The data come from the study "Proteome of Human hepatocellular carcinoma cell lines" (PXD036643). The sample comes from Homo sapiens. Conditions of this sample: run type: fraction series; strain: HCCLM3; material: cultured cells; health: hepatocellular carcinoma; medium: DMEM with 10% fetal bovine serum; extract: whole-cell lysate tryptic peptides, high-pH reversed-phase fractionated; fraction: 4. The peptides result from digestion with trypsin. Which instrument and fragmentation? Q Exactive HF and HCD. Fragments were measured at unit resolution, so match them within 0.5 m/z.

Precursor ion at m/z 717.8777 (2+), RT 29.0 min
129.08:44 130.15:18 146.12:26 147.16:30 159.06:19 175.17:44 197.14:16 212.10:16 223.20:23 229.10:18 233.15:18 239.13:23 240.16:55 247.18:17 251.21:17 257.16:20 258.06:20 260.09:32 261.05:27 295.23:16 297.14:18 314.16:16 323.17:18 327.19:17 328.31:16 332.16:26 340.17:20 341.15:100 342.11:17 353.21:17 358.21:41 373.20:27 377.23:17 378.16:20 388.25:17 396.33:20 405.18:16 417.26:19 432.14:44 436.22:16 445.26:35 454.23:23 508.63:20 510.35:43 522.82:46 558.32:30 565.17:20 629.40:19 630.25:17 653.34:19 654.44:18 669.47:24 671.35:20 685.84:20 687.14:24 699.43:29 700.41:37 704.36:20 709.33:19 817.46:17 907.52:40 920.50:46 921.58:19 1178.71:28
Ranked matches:
1. QQTMELGHHILK, probability 0.99
Modifications: none; Elemental formula: C62H103N19O18S; Calculated mass: 1433.7449 Da; Precursor mass error: -2.8 ppm; Matched intensity: 35%; Backbone bonds with an ion: 8 of 11; Protein: Protein TANC1 (TANC1, Q9C0D5); Protein's organism: Homo sapiens
Ions assigned:
129.08 44 y1-H2O
130.15 18 ?
146.12 26 ?
147.16 30 y1
159.06 19 ?
175.17 44 ?
197.14 16 ?
212.10 16 ?
223.20 23 ?
229.10 18 a2
233.15 18 ?
239.13 23 b2-H2O
240.16 55 b2-NH3
247.18 17 ?
251.21 17 ?
257.16 20 b2
258.06 20 ?
260.09 32 y2
261.05 27 ?
295.23 16 ?
297.14 18 ?
314.16 16 ?
323.17 18 ?
327.19 17 ?
328.31 16 ?
332.16 26 ?
340.17 20 b3-H2O
341.15 100 b3-NH3
342.11 17 ?
353.21 17 ?
358.21 41 b3
373.20 27 y3
377.23 17 ?
378.16 20 ?
388.25 17 ?
396.33 20 ?
405.18 16 ?
417.26 19 ?
432.14 44 ?
436.22 16 ?
445.26 35 ?
454.23 23 ?
508.63 20 ?
510.35 43 y4
522.82 46 ?
558.32 30 ?
565.17 20 ?
629.40 19 y5-H2O
630.25 17 ?
653.34 19 ?
654.44 18 ?
669.47 24 ?
671.35 20 ?
685.84 20 ?
687.14 24 ?
699.43 29 ?
700.41 37 ?
704.36 20 y6
709.33 19 ?
817.46 17 y7
907.52 40 b8-H2O
920.50 46 ?
921.58 19 ?
1178.71 28 y10